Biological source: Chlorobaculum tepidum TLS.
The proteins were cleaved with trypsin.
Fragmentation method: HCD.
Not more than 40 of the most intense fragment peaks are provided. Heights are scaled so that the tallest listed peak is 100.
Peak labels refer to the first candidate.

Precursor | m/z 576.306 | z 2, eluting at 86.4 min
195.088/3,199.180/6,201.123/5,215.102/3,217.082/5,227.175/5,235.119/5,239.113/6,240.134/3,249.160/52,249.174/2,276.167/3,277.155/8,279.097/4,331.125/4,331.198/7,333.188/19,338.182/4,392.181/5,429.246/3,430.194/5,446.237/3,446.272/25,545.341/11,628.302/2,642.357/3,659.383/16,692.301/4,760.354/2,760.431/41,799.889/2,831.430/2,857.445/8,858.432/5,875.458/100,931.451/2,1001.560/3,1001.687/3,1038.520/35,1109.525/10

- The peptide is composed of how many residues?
  10 residues in total.

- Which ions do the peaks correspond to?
  276.167 = y2+ +TR; 333.188 = y3+ +G; 446.272 = y4+ +L; 545.341 = y5+ +V; 659.383 = y6+ +N; 760.431 = y7+ +T; 875.458 = y8+ +D; 1038.520 = y9+ +Y; 277.155 = b2+ +LY; 392.181 = b3+ +D; 429.246 = y4-NH3+; 642.357 = y6-NH3+; 857.445 = y8-H2O+; 858.432 = b8-H2O+; 249.160 = a2+; 217.082 = internal-DT; 279.097 = internal-YD; 331.125 = internal-DTN; 430.194 = internal-DTNV

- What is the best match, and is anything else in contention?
  LYDTNVLGTR, 0.99

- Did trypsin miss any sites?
  Missed cleavages: none.

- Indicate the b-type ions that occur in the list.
  b2 and b3.